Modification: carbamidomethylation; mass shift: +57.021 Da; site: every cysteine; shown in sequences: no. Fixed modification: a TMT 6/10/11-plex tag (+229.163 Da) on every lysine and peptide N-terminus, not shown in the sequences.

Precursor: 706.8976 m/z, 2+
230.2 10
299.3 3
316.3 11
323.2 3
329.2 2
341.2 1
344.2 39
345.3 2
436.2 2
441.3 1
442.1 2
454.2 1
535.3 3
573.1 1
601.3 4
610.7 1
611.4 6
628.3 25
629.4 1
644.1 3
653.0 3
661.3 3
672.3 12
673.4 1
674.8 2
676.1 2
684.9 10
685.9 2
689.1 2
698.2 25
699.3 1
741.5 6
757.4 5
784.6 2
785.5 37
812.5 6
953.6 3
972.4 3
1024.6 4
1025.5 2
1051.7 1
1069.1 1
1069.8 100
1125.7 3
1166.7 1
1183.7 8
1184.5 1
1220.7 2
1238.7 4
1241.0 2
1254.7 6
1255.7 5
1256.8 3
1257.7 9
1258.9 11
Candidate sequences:
  NPCAIPAATLR [0.99]
Modified residues: only the fixed ones
Chemical formula: C58[13C]4H106N17[15N]O17S
Calculated mass: 1411.7809 Da
Intensity explained: 73%
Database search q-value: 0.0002
Organism: Paratrimastix pyriformis
Order taken from the database: P6-A7
Peaks accounted for:
| m/z | ion |
|---|---|
| 1069.8 | y10 |
| 344.2 | b1 |
| 785.5 | b5 |
| 628.3 | y6 |
| 698.2 | precursor-H2O++ |
| 672.3 | b4 |
| 316.3 | a1 |
| 812.5 | y8 |
| 611.4 | y6-NH3 |
| 741.5 | y7 |
| 757.4 | a5 |
| 601.3 | b3 |
| 1024.6 | b8 |
| 1238.7 | b10 |
| 1125.7 | b9 |
| 953.6 | b7 |
| 535.3 | y10++ |
| 1220.7 | b10-H2O |
| 1025.5 | b8 iso1 |
| 629.4 | y6 iso1 |
| 441.3 | b2 |
| 673.4 | b4 iso1 |

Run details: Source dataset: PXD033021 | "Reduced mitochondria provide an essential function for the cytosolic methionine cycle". organism=Paratrimastix pyriformis. Sample conditions: material: cells; tmt channels: differential centrifugation subcellular fractions (LOPIT). Proteins were cut into peptides with trypsin. MS instrument: Orbitrap Fusion | fragmentation: CID. Fragment tolerance: 0.5 m/z.